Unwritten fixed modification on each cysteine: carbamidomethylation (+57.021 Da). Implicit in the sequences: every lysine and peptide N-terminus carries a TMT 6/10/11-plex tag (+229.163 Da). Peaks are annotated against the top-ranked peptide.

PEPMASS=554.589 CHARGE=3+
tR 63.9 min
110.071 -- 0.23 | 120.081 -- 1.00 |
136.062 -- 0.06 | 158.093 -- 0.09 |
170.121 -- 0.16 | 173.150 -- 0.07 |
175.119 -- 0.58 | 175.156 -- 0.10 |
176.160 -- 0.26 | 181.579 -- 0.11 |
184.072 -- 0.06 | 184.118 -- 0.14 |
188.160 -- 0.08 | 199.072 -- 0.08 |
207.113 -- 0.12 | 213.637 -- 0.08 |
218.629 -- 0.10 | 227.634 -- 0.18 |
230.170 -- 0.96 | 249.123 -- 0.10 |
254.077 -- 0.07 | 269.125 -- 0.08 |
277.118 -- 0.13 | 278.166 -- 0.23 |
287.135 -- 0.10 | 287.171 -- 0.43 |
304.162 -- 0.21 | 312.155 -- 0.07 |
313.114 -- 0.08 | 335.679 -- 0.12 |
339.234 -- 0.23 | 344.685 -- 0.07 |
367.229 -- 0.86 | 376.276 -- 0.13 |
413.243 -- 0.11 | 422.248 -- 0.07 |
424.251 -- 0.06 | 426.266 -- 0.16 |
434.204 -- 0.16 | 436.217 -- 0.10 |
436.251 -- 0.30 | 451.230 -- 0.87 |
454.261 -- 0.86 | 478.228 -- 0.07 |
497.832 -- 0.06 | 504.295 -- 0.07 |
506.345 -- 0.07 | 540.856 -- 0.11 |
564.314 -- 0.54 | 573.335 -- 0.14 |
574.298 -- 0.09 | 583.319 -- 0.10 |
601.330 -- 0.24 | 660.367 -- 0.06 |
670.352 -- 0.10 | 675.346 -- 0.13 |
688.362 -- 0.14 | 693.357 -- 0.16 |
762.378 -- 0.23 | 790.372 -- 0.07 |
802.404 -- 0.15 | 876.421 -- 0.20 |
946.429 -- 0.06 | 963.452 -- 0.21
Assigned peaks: 175.119: y1 +R, 304.162: y2 +E, 451.230: y3 +F, 564.314: y4 +I, 693.357: y5 +E, 367.229: b1 +H, 184.118: b1 2+, 454.261: b2 +S, 227.634: b2 2+, 601.330: b3 +F, 688.362: b4 +S, 344.685: b4 2+, 802.404: b5 +N, 158.093: y1-NH3, 287.135: y2-NH3, 434.204: y3-NH3, 675.346: y5-H2O, 762.378: y6-H3PO4, 876.421: y7-H3PO4, 963.452: y8-H3PO4, 436.251: b2-H2O, 218.629: b2-H2O 2+, 583.319: b3-H2O, 670.352: b4-H2O, 335.679: b4-H2O 2+, 436.217: b6-H3PO4 2+, 339.234: a1, 426.266: a2, 573.335: a3, 660.367: a4, 249.123: int FE-CO, 277.118: int FE, 110.071: H immonium, 120.081: F immonium, 230.170: tag ion
ID: HSFSNS[Phospho]EIFER (near certain)
PTMs: phosphorylation on S6; Chemical formula: C67[13C]4H106N18[15N]O25P; Matched intensity: 76%; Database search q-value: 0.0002; Protein match: Merozoite surface protein P38 (PFS38, Q8I423); Precursor neutral mass: 1660.745 Da; Residues whose order the peaks leave open: none

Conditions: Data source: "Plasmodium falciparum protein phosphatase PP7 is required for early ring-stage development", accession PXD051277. The sample comes from Plasmodium falciparum 3D7. The study examines the role of the calcium-dependent phosphatase PP7 in asexual blood-stage Plasmodium falciparum using a rapamycin-inducible DiCre gene disruption line. Schizonts from vehicle (DMSO) and rapamycin-treated PP7-HA:loxP parasites (five replicates each) were pooled into one TMT10plex set for phosphoproteomics, so each run mixes both conditions. Digestion was done with trypsin. How were the spectra acquired? On Orbitrap Eclipse, using HCD.